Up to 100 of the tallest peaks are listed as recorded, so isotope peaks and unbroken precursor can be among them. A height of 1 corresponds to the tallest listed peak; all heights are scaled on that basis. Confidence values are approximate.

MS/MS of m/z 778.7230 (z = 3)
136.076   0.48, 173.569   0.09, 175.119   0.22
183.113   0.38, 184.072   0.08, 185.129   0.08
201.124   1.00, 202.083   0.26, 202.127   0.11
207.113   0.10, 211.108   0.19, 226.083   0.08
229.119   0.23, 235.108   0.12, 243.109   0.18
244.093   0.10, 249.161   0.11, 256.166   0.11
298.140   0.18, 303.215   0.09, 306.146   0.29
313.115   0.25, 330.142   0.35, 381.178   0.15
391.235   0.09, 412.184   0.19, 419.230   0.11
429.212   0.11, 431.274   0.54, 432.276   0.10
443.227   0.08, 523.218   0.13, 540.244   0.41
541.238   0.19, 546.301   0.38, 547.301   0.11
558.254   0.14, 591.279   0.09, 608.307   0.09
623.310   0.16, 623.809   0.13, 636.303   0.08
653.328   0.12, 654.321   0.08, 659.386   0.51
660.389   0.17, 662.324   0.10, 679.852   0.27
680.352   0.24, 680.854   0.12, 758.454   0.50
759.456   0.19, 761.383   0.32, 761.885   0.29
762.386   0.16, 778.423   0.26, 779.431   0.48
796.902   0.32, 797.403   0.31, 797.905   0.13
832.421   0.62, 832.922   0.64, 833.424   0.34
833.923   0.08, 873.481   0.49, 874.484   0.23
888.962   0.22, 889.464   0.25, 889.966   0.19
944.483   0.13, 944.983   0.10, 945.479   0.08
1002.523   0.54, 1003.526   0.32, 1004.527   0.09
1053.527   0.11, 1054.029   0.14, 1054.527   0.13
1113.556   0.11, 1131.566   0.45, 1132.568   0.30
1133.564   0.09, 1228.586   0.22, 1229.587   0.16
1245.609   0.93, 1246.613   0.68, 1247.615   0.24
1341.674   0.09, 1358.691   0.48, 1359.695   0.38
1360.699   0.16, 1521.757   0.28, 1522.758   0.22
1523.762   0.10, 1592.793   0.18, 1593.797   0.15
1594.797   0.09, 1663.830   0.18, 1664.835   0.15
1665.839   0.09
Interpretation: EVSNQIAAYLNEEDVLDQKR
Chance of being right: 99%
Close rivals: none
Modifications: none
Formula: C99H160N28O37
Intensity explained: 89%
Bonds covered: 16 of 19
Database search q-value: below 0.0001
Source protein: Lactoperoxidase (Lpo, Q5SW46)
Protein positions: 192-211
Neutral mass: 2333.147 Da
Stretches of unproven order: E1-V2, S3-Q5
Annotation: 175.119 is y1, 303.215 is y2, 431.274 is y3, 546.301 is y4, 659.386 is y5, 758.454 is y6, 873.481 is y7, 1002.523 is y8, 1131.566 is y9, 1245.609 is y10, 623.310 is y10++, 1358.691 is y11, 679.852 is y11++, 1521.757 is y12, 761.383 is y12++, 1592.793 is y13, 796.902 is y13++, 1663.830 is y14, 832.421 is y14++, 888.962 is y15++, 1053.527 is y18++, 229.119 is b2, 558.254 is b5, 1113.556 is y9-H2O, 1228.586 is y10-NH3, 1341.674 is y11-NH3, 944.483 is y16-NH3++, 211.108 is b2-H2O, 298.140 is b3-H2O, 412.184 is b4-H2O, 540.244 is b5-H2O, 653.328 is b6-H2O, 201.124 is a2, 184.072 is internal SN-H2O, 185.129 is internal IA, 202.083 is internal SN, 207.113 is internal AY-CO, 226.083 is internal NE-H2O, 235.108 is internal AY, 243.109 is internal NQ, 244.093 is internal NE, 256.166 is internal IAA, 306.146 is internal AAY, 330.142 is internal SNQ, 419.230 is internal IAAY, 429.212 is internal VSNQ, 443.227 is internal SNQI, 136.076 is Y immonium, 202.127 is a2 isotope, 432.276 is y3 isotope, 547.301 is y4 isotope, 623.809 is y10++ isotope, 660.389 is y5 isotope, 680.352 is y11++ isotope, 680.854 is y11++ 2nd isotope, 759.456 is y6 isotope, 761.885 is y12++ isotope, 762.386 is y12++ 2nd isotope, 797.403 is y13++ isotope, 797.905 is y13++ 2nd isotope, 832.922 is y14++ isotope, 833.424 is y14++ 2nd isotope, 833.923 is y14++ 3rd isotope, 874.484 is y7 isotope, 889.464 is y15++ isotope, 889.966 is y15++ 2nd isotope, 944.983 is y16-NH3++ isotope, 945.479 is y16-NH3++ 2nd isotope, 1003.526 is y8 isotope, 1004.527 is y8 2nd isotope, 1054.029 is y18++ isotope, 1054.527 is y18++ 2nd isotope, 1132.568 is y9 isotope, 1133.564 is y9 2nd isotope, 1229.587 is y10-NH3 isotope, 1246.613 is y10 isotope, 1247.615 is y10 2nd isotope, 1359.695 is y11 isotope, 1360.699 is y11 2nd isotope, 1522.758 is y12 isotope, 1523.762 is y12 2nd isotope, 1593.797 is y13 isotope, 1594.797 is y13 2nd isotope, 1664.835 is y14 isotope, 1665.839 is y14 2nd isotope

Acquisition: Sample: Mus musculus. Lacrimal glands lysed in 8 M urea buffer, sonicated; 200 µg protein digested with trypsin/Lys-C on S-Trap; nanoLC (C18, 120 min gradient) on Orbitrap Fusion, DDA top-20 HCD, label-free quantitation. Sample conditions: material: lacrimal gland; strain: BALB/c; health: healthy control; time: 38 weeks of age; extract: urea lysate, S-Trap tryptic digest. The peptides result from digestion with trypsin. Fragment spectra were generated by HCD and measured on Orbitrap Fusion ETD.